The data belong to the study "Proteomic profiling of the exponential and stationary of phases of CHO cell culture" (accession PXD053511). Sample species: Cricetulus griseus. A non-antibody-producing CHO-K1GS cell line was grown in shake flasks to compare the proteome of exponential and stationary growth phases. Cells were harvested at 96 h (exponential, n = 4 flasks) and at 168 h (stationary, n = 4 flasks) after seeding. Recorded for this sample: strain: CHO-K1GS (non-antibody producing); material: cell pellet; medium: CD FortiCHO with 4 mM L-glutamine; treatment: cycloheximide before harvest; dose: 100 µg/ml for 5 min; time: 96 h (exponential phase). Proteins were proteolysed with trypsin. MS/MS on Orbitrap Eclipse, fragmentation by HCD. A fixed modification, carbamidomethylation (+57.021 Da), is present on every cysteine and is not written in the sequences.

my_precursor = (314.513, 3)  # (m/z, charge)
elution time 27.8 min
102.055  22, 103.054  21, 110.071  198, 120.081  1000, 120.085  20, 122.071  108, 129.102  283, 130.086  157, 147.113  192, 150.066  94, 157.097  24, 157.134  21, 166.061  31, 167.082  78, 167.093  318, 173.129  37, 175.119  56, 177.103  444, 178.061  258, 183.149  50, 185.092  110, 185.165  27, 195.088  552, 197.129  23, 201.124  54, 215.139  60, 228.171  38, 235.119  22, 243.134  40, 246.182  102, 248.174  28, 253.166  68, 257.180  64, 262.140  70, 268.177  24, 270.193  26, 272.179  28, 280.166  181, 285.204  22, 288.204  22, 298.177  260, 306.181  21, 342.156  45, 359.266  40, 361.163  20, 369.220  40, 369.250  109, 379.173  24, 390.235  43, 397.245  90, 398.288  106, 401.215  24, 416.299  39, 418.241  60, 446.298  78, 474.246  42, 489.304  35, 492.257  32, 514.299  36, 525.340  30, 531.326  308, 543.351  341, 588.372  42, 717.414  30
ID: GFGHPSLVK (99%)
Modified residues: none | Monoisotopic mass: 940.5131 Da | Bonds covered: 6 of 8 | Observed mass: 940.517 Da | Order taken from the database: G1-F2, G3-H4
Peak annotations:
| m/z | ion |
|---|---|
| 147.113 | y1 +K |
| 246.182 | y2 +V |
| 359.266 | y3 +L |
| 446.298 | y4 +S |
| 543.351 | y5 +P |
| 272.179 | y5^2 |
| 369.220 | y7^2 +GH |
| 129.102 | y1-18 |
| 130.086 | y1-17 |
| 228.171 | y2-18 |
| 215.139 | y4-17^2 |
| 525.340 | y5-18 |
| 177.103 | a2 |
| 280.166 | int PSL-18 |
| 298.177 | int PSL |
| 342.156 | int FGH |
| 379.173 | int GHPS |
| 397.245 | int PSLV |
| 110.071 | imm. H |
| 120.081 | imm. F |
Probable second peptide in the scan: ILEVVKDK, 3+, precursor 315.20. Ions: y2 262.140, y3 390.235, y4 489.304, y5 588.372, y6 717.414